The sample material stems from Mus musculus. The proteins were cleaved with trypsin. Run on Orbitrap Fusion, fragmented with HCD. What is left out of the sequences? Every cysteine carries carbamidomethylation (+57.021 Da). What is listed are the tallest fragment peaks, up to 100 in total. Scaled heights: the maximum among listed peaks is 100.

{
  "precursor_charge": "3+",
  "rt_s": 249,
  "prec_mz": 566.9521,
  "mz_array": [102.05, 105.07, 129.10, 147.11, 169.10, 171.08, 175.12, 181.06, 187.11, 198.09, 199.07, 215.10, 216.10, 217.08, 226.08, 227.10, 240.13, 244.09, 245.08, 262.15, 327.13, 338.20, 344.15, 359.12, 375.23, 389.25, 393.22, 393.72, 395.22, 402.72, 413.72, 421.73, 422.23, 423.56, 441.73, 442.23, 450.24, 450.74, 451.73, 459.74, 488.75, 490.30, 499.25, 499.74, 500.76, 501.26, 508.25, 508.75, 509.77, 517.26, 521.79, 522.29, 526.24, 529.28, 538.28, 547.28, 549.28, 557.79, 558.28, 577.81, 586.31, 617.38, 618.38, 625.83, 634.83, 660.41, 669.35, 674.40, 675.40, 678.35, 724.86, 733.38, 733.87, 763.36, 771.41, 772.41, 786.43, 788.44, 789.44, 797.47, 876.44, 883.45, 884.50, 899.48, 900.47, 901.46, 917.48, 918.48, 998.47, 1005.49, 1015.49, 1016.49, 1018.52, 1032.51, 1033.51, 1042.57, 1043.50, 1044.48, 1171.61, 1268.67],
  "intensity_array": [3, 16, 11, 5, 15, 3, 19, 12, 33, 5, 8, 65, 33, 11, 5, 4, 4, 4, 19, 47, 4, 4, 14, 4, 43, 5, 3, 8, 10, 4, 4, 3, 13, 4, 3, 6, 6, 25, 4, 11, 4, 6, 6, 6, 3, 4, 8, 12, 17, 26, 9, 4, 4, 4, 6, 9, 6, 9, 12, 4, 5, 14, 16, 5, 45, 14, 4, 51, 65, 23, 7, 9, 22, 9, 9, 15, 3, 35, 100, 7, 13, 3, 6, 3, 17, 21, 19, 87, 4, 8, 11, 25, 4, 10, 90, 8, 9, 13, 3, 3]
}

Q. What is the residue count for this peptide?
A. The peptide is 15 residues long.

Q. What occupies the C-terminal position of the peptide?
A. Lysine, i.e. K.

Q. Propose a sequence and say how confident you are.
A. SQQSPEGTSHGLTK[GG]K
Reliability: 0.99

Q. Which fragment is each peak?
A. y(11)^2+ at 634.83, b(2) at 216.10, y(12)^2+ at 678.35, y(13)-NH3^2+ at 733.87, y(5) at 660.41, y(1)-H2O at 129.10, y(13)-H2O^2+ at 733.38, y(9)^2+ at 521.79, b(2)-NH3 at 199.07, y(9) at 1042.57, y(6) at 797.47, y(3) at 490.30, y(7) at 884.50, b(2)-H2O at 198.09, y(2) at 389.25, y(10)^2+ at 586.31, y(1) at 147.11, y(11)-H2O^2+ at 625.83, b(3)-NH3 at 327.13, y(12)-H2O^2+ at 669.35, y(10) at 1171.61, E immonium at 102.05, y(11) at 1268.67

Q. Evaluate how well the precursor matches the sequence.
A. The deviation from the calculated m/z of 566.9517 is +0.7 ppm.

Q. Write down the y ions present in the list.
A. y1, y2, y3, y5, y6, y7, y9, y10, y11 and y12.

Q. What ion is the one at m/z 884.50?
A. It is y(7) at m/z 884.50: the last 7 residues (SHGLTKK), charge 1+.